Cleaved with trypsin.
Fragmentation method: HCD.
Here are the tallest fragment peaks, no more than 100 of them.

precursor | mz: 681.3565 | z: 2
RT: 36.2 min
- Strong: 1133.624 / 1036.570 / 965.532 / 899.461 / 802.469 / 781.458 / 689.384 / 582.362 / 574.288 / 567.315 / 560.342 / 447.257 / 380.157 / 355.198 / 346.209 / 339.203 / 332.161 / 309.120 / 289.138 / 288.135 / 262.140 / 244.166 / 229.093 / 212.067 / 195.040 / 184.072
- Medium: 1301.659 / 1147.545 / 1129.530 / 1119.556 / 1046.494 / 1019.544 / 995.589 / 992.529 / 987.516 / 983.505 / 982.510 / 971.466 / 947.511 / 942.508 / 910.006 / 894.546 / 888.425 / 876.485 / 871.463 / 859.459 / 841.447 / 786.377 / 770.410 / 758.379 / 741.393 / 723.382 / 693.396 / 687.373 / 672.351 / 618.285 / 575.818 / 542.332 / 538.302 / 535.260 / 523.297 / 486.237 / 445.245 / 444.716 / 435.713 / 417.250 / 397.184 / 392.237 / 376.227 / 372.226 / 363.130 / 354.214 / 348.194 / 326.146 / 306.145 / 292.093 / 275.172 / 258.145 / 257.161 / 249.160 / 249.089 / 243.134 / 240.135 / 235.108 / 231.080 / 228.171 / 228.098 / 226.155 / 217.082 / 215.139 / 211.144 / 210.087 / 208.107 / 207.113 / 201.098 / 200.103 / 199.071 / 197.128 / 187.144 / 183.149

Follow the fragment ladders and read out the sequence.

Precursor record: m/z 681.3565 | charge 2+ | neutral mass 1360.698 Da.

Take water plus a proton (19.018) as the start and read the y series from the C-terminus:
y2 275.172: +256.154 = a mass that would fit K + Q
y3 346.209: +71.037 = A
y4 447.257: +101.048 = T
y5 560.342: +113.085 = L/I
y6 689.384: +129.042 = E
y7 802.469: +113.085 = L/I
y8 965.532: +163.063 = Y
y9 1036.570: +71.038 = A
y10 1133.624: +97.054 = P
Last y -> MH+ (whole peptide): 228.08 = a mass that would fit M + P, or N + N

b series read N-terminus first; origin at a proton (1.007):
b2 229.093: +228.086 = a mass that would fit M + P, or N + N
b3 326.146: +97.053 = P
b4 397.184: +71.038 = A

Partial sequence: [gap 228.086]PAYLELTA[gap 256.154]. L is written for L/I.

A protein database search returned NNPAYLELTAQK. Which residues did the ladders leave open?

NN weighs 228.086, for the gap of 228.086.
QK weighs 256.154, for the gap of 256.154.
Its calculated mass is 1360.699 Da, and the precursor gives 1360.698.

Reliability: 0.99
Fragment annotation: 275.172 [y2], 346.209 [y3], 447.257 [y4], 560.342 [y5], 689.384 [y6], 802.469 [y7], 965.532 [y8], 1036.570 [y9], 1133.624 [y10], 567.315 [y10^2], 229.093 [b2], 326.146 [b3], 397.184 [b4], 257.161 [y2-18], 258.145 [y2-17], 542.332 [y5-18], 1019.544 [y9-17], 212.067 [b2-17], 309.120 [b3-17], 380.157 [b4-17], 201.098 [a2], 672.351 [precursor-18^2], 332.161 [internal PAY], 348.194 [internal AYL], 445.245 [internal PAYL], 574.288 [internal PAYLE], 687.373 [internal PAYLEL]
Apparently also in the isolation window: ASSESRPALM(+15.99)TIAQPLQPK, charge 3, m/z 681.03; its peaks: 244.166 [y2], 372.226 [y3], 582.362 [y5], 618.285 [b6], 781.458 [y7], 786.377 [b8], 894.546 [y8], 899.461 [b9], 995.589 [y9], 1046.494 [b10], 1147.545 [b11]